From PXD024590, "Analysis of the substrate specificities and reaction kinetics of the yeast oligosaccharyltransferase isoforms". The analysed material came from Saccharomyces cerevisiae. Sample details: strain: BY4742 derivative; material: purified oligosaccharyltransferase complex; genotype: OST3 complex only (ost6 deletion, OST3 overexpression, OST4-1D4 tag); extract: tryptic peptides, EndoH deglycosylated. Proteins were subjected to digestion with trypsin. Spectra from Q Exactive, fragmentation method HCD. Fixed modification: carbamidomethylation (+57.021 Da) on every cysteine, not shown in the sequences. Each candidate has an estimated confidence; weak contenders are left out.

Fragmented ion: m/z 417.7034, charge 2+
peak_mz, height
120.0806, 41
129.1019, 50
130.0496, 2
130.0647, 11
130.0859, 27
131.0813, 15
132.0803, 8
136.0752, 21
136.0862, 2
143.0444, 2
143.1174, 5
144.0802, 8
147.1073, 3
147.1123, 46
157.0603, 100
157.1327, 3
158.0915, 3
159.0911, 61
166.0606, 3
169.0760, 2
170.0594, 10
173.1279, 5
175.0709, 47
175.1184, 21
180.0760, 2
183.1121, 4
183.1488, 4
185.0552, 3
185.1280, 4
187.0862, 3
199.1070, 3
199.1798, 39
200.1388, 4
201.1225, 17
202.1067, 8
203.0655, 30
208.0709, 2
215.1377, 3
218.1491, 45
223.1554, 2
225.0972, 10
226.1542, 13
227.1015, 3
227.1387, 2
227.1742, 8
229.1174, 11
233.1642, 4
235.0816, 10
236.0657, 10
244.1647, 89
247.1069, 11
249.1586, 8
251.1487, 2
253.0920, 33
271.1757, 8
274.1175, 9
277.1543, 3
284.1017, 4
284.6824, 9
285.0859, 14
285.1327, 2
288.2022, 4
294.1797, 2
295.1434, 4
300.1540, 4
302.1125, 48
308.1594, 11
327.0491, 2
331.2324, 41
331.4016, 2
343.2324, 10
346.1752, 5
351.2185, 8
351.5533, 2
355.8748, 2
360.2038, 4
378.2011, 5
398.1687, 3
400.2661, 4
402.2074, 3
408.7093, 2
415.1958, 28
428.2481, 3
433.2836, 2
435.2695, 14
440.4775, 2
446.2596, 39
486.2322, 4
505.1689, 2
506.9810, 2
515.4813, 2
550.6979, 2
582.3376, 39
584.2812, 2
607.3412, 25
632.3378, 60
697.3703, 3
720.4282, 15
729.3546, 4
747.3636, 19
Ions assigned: y1-H2O = 129.1019; y1-NH3 = 130.0859; y1 = 147.1123; imm. W = 159.0911; a2 = 175.0709; b2-H2O = 185.0552; y2-H2O = 200.1388; y2-NH3 = 201.1225; b2 = 203.0655; y2 = 218.1491; internal DLA = 300.1540; y5-NH3^2+ = 308.1594; y3 = 331.2324; internal WDL = 415.1958; y4-H2O = 428.2481; y4 = 446.2596; internal WDLA = 486.2322; y5 = 632.3378; y6-H2O = 729.3546; y6 = 747.3636
Possible sequences:
  SDWDLAK [confident, 99%]
Modified residues: none | Calculated mass: 833.3919 Da | Intensity explained: 40% | Backbone bonds with an ion: 6 of 6 | Observed mass: 833.392 Da | Residues the ladder does not order: none